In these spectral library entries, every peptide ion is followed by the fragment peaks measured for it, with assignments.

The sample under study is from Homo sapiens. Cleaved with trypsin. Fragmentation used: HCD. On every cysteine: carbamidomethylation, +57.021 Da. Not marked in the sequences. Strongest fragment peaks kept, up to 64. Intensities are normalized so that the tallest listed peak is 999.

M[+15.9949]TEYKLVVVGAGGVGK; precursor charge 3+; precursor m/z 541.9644
	[104.053, 276] imm M
	[110.072, 91]
	[120.081, 285]
	[129.066, 65] int. GA
	[129.102, 895] y1-H2O
	[130.086, 212] y1-NH3
	[136.076, 823] imm Y
	[137.116, 240]
	[143.082, 80]
	[143.118, 198]
	[147.112, 221] y1
	[157.097, 67] int. VG
	[169.097, 90]
	[169.133, 67]
	[171.149, 212] int. VV-CO
	[175.119, 82]
	[185.127, 213]
	[186.124, 77] y2-H2O
	[189.087, 95]
	[199.143, 92] int. VV
	[204.134, 334] y2
	[217.137, 114]
	[218.151, 104]
	[235.108, 115]
	[249.090, 199] b2
	[314.181, 104]
	[342.177, 202]
	[378.135, 70] b3
	[417.245, 386] y5
	[427.226, 78]
	[468.257, 65]
	[476.759, 88]
	[479.230, 118]
	[480.234, 198]
	[488.283, 71] y6
	[492.263, 67]
	[492.602, 74]
	[494.273, 83]
	[545.303, 999] y7
	[578.255, 95]
	[594.255, 108]
	[623.316, 244]
	[644.373, 644] y8
	[665.295, 527]
	[671.808, 94]
	[677.323, 197]
	[700.314, 102]
	[722.386, 83]
	[723.390, 94]
	[743.439, 291] y9
	[744.430, 74]
	[748.354, 76]
	[779.406, 426]
	[780.403, 745]
	[782.379, 178] b6
	[817.435, 80]
	[843.382, 70]
	[860.417, 80]
	[881.438, 218] b7
	[893.479, 94]
	[911.428, 84]
	[955.581, 66]
	[1261.106, 69]
	[1374.143, 65]
Confidence in the match: confident

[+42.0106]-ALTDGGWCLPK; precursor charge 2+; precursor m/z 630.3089
	[101.880, 76]
	[107.003, 77]
	[129.102, 204] y1-H2O
	[130.087, 134] y1-NH3
	[147.113, 324] y1
	[163.558, 100]
	[169.132, 101]
	[171.076, 89]
	[197.129, 110] int. LT-H2O
	[215.138, 93] int. LT
	[217.082, 171] int. TD
	[226.154, 145] y2-H2O
	[227.141, 734] b2
	[229.588, 99]
	[244.167, 999] y2
	[255.067, 88]
	[277.406, 101]
	[328.186, 106] b3
	[330.169, 100] int. LTD
	[357.250, 102] y3
	[612.296, 104]
	[760.379, 132] y6
	[817.402, 667] y7
	[932.424, 651] y8
	[962.513, 93]
	[1033.475, 691] y9
Confidence in the match: confident